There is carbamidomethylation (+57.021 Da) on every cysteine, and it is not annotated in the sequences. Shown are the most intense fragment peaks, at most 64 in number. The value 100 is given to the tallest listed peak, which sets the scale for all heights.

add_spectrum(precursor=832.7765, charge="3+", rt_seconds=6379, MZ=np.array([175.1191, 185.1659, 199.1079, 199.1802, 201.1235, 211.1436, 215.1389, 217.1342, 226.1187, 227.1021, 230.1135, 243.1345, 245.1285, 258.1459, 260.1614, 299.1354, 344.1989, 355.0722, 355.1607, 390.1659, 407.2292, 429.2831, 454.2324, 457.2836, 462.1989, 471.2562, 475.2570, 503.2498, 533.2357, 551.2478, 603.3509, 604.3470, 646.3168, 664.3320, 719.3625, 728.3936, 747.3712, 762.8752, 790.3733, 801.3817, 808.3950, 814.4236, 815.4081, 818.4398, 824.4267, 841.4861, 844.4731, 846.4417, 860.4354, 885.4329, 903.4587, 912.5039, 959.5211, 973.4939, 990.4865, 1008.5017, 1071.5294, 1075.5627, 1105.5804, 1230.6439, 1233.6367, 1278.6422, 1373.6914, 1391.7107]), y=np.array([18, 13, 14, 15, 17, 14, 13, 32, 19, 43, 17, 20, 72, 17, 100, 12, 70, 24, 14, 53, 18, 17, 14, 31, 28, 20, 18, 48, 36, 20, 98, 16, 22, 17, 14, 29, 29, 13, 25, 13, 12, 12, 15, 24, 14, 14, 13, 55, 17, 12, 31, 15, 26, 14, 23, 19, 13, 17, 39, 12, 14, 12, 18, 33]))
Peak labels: y2 at 260.1614, y5 at 603.3509, b3 at 230.1135, b6 at 551.2478, b7 at 664.3320, b9 at 808.3950, b11 at 1008.5017, b14 at 1278.6422, b15 at 1391.7107, y2-NH3 at 243.1345, b4-H2O at 299.1354, b5-H2O at 462.1989, b6-H2O at 533.2357, b7-H2O at 646.3168, b9-H2O at 790.3733, b10-H2O at 903.4587, b11-H2O at 990.4865, internal LGS at 258.1459, internal PFV at 344.1989, internal PEY at 390.1659, internal NLPE at 454.2324, internal LPFV at 457.2836, internal LPEY at 503.2498, internal PEYLPF at 747.3712
Interpretation: SAASYALGSISVGNLPEYLPFVLQ
Chance of being right: 90%
Precursor mass error: +5.2 ppm | Share of listed intensity explained: 49% | Backbone bonds with an ion: 9 of 23 | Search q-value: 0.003 | Source protein: Cullin-associated NEDD8-dissociated protein 1 (CAND1, Q86VP6) | Peptide ends: one end was not made by the enzyme | Stretches of unproven order: S1-A3, S4-A6, G8-S9, I10-S11, V12-N14, P16-L19, P20-V22, L23-Q24

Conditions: The sample derives from Homo sapiens. Sample details: material: cells; extract: anti-Flag immunoprecipitation. The proteins were cleaved with trypsin. The mass spectrometer used was Q Exactive HF, with HCD as the fragmentation method.